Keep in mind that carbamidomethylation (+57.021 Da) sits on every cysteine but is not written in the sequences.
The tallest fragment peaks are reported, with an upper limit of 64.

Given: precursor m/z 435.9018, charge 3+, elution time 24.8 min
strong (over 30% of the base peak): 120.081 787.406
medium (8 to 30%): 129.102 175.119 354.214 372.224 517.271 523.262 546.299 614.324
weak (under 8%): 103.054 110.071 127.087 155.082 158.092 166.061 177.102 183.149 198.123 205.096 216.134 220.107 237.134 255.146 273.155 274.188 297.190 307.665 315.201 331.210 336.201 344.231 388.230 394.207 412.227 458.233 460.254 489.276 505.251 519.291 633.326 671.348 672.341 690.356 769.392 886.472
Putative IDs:
1. FGSKVPGSGTNVR 0.99
Modified residues: none; Formula: C56H92N18O18; Monoisotopic mass: 1304.6837 Da; Error: -0.1 ppm; Backbone bonds with an ion: 10 of 12; Source protein: Glucose-6-phosphate dehydrogenase (zwf, A0ACD4BAP3); Position in protein: 415-427; Residues whose order the peaks leave open: F1-G2, S3-K4
Fragment annotation:
* 120.081 = imm F
* 127.087 = int. PG-CO
* 155.082 = int. PG
* 158.092 = y1-NH3
* 175.119 = y1
* 177.102 = a2
* 198.123 = int. SK-H2O
* 205.096 = b2
* 216.134 = int. SK
* 255.146 = int. GSK-H2O
* 273.155 = int. GSK
* 274.188 = y2
* 297.190 = int. SKV-H2O
* 315.201 = int. SKV
* 372.224 = int. GSKV
* 388.230 = y3
* 394.207 = y8²⁺
* 489.276 = y4
* 519.291 = b5
* 546.299 = y5
* 633.326 = y6
* 672.341 = y7-H2O
* 690.356 = y7
* 769.392 = y8-H2O
* 787.406 = y8
* 886.472 = y9
Likely co-fragmented peptide: VHASQLGPGEGVR (3+), giving b2 237.134, y3 331.210, y4 460.254, y5 517.271, b5 523.262, y6 614.324, y7 671.348

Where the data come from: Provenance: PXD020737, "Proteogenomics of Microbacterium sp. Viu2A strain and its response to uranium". Source organism: Microbacterium sp. Sample conditions: strain: Viu2A. Protein cleavage by trypsin. Acquired on Q Exactive HF.